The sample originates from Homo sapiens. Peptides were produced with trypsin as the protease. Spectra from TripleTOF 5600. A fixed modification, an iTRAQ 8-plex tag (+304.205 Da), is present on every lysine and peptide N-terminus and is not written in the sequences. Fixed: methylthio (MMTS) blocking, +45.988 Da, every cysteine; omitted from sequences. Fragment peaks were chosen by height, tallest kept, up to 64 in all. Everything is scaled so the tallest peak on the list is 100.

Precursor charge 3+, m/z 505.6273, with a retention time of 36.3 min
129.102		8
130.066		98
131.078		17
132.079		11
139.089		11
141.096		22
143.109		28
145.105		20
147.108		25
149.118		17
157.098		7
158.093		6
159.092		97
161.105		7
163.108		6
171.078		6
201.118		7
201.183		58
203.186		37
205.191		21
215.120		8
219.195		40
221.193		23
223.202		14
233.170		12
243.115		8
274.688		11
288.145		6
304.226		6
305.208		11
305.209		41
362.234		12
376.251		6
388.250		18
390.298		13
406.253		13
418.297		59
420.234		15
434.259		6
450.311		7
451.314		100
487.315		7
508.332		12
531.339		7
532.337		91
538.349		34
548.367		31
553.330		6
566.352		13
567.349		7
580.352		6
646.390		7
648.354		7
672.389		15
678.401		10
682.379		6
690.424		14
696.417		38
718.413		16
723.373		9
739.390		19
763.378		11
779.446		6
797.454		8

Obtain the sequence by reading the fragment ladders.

At charge 3+, a precursor m/z of 505.6273 gives a neutral mass of 1513.860 Da.

Stepping through the y ions from the C-terminus, beginning from water plus a proton (19.018):
y1 451.314: +432.296 = K(+304.21)
y2 538.349: +87.035 = S
y4 696.417: +158.068 = possibly A + S, or G + T (order not shown)
y5 797.454: +101.037 = T
Last y -> MH+ (whole peptide): 717.41 = a gap, not read here

The b-ion series, read from the N-terminus, with a start of 1.007 (one proton):
b1 418.297: +417.290 = L/I with the terminal +304.21
b2 532.337: +114.040 = N
b3 718.413: +186.076 = W

Partial sequence: LNWT[158.068 Da]SK. I and L are not distinguished.

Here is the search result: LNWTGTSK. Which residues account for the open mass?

158.068: GT, 158.069 by calculation
Peptide mass: 1513.871 Da (calculated).

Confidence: confident
Fragment annotation:
451.314 y1
538.349 y2
696.417 y4
797.454 y5
418.297 b1
532.337 b2
718.413 b3
678.401 y4-H2O
779.446 y5-H2O
390.298 a1
690.424 a3
159.092 imm(W)
305.209 intact tag